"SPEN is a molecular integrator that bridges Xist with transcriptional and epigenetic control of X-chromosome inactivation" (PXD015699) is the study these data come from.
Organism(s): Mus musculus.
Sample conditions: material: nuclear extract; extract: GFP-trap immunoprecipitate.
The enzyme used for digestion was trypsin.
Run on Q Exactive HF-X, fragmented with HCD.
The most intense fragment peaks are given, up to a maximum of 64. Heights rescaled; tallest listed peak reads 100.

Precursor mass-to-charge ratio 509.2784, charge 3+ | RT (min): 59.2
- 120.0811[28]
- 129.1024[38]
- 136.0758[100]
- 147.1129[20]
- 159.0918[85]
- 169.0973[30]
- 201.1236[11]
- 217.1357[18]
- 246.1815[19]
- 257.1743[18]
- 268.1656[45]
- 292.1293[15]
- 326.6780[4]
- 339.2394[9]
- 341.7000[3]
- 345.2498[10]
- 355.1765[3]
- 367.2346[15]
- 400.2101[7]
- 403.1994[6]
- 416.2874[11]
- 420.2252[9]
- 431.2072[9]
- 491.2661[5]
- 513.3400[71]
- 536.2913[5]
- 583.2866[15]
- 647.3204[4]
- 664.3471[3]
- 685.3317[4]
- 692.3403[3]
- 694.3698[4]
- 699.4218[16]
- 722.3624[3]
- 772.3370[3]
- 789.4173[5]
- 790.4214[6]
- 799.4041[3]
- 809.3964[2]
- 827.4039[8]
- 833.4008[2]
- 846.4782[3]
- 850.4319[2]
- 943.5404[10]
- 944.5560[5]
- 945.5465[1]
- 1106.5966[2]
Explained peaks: 120.0811 = immonium F, 129.1024 = y1-H2O, 136.0758 = immonium Y, 147.1129 = y1, 159.0918 = immonium W, 169.0973 = PA internal, 246.1815 = y2, 257.1743 = y5²⁺, 268.1656 = PAV internal, 292.1293 = b2, 341.7000 = y6-NH3²⁺, 345.2498 = y3, 355.1765 = WPA internal, 367.2346 = PAVV internal, 403.1994 = b3-NH3, 416.2874 = y4, 420.2252 = b3, 431.2072 = PFW internal, 513.3400 = y5, 536.2913 = KYPF internal, 583.2866 = b4, 699.4218 = y6, 809.3964 = b6-H2O, 827.4039 = b6, 943.5404 = y8, 1106.5966 = y9
Peptide: YQKYPFWPAVVK (0.99)
Formula: C78H108N16O16
Monoisotopic mass: 1524.8129 Da
Backbone bonds with an ion: 9 of 11
Observed mass: 1524.813 Da